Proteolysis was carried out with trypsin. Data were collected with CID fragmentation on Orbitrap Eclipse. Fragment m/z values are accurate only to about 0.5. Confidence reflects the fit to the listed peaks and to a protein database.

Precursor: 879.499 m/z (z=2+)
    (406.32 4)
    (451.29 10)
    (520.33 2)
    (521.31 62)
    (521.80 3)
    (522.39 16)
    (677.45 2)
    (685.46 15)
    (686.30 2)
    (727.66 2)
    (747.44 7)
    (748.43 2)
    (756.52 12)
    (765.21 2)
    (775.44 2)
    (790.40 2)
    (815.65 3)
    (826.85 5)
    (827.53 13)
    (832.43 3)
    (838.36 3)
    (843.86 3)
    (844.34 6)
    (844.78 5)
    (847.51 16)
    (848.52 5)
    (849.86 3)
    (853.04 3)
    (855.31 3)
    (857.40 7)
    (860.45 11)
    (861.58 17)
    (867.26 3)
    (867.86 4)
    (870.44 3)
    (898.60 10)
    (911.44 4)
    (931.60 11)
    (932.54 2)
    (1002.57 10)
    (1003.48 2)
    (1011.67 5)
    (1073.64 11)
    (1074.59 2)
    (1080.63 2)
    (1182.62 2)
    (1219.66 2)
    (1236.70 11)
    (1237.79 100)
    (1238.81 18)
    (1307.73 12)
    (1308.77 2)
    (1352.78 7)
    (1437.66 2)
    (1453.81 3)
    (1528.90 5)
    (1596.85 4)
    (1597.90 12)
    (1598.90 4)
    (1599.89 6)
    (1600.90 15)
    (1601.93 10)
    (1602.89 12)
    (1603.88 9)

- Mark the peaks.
  * 451.29 = y1 +K(+304.21)
* 522.39 = y2 +A
* 685.46 = y3 +Y
* 756.52 = y4 +A
* 827.53 = y5 +A
* 898.60 = y6 +A
* 1011.67 = y7 +L
* 1237.79 = y9 +PE
* 1352.78 = y10 +D
* 406.32 = b1 +(+304.21)-T
* 521.31 = b2 +D
* 747.44 = b4 +PE
* 860.45 = b5 +L
* 931.60 = b6 +A
* 1002.57 = b7 +A
* 1073.64 = b8 +A
* 1236.70 = b9 +Y
* 1307.73 = b10 +A
* 832.43 = a5
* 686.30 = y3 isotope
* 748.43 = b4 isotope
* 932.54 = b6 isotope
* 1003.48 = b7 isotope
* 1074.59 = b8 isotope
* 1238.81 = y9 isotope
* 1308.77 = b10 isotope

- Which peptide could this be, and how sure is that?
  (+304.21)-TDPELAAAYAK(+304.21) - 99%

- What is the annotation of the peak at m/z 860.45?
  The annotation at m/z 860.45 is b5, which stands for the first 5 residues (TDPEL), charge 1+.